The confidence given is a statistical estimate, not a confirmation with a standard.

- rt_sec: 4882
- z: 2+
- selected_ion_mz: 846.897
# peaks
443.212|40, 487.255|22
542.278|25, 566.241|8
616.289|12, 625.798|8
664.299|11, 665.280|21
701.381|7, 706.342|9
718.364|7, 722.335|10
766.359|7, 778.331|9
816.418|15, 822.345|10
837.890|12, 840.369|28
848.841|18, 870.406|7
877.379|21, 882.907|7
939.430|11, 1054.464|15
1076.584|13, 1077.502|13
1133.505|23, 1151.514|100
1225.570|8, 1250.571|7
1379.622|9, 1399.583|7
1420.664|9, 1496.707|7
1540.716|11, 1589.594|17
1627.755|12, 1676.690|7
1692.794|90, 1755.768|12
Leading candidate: VDVEVPDVSLEGPEGK with an aluminium ion in place of three protons (+23.958 Da); the site is not settled
Match confidence: 0.90
Competing matches: none
From protein: Neuroblast differentiation-associated protein AHNAK (AHNAK, Q09666)
Interpreted peaks:
443.212: b4
487.255: y5
542.278: b5
616.289: y6
625.798: y12^2
778.331: b7
816.418: y8
837.890: p-H2O^2
877.379: b8
1054.464: y10
1077.502: b10
1133.505: y11-H2O
1151.514: y11
1250.571: y12
1379.622: y13
1692.794: p

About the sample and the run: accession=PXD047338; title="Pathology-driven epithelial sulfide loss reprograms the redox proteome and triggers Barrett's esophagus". The specimen is from Homo sapiens. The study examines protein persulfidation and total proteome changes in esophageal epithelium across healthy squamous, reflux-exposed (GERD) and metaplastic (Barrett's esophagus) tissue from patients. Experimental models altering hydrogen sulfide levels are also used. Biopsies lysed in HEN buffer with NBF-Cl; persulfidated proteins enriched (dimedone-based switch) or total proteome after methanol/chloroform precipitation; trypsin digestion, HLB desalting; nanoLC C18 gradient, timsTOF Pro 2 PASEF DDA; PEAKS Online. Experimental condition: material: esophageal biopsy. For digestion, trypsin was used. Instrument for these spectra: timsTOF Pro 2.